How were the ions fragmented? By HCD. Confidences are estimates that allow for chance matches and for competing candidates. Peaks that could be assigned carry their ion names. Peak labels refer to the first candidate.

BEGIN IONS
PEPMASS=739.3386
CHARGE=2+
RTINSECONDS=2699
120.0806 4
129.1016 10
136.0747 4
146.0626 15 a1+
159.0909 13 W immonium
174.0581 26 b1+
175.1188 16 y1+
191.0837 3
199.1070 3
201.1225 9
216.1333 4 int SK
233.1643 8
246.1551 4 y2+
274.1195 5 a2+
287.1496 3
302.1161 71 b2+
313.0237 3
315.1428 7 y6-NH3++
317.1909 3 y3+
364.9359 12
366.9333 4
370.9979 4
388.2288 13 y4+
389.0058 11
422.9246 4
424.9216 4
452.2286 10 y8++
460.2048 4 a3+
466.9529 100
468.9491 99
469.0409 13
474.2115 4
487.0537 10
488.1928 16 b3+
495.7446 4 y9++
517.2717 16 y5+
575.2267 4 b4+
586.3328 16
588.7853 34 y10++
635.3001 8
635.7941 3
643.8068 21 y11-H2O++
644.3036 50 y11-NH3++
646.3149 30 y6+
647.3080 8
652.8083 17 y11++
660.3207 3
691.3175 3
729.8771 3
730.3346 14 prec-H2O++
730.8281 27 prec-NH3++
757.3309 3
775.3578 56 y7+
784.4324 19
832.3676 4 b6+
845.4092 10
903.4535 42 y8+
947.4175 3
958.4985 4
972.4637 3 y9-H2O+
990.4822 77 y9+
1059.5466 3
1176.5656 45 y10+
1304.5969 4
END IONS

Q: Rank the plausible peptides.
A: [Acetyl]-MQWSKEEEAAAR [near certain]

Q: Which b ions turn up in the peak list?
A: b1, b2, b3, b4 and b6.

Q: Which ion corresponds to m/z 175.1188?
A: Assignment for m/z 175.1188: y1+, i.e. the last residue (R), charge 1+.

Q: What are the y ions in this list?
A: y1, y2, y3, y4, y5, y6, y7, y8, y9, y10 and y11.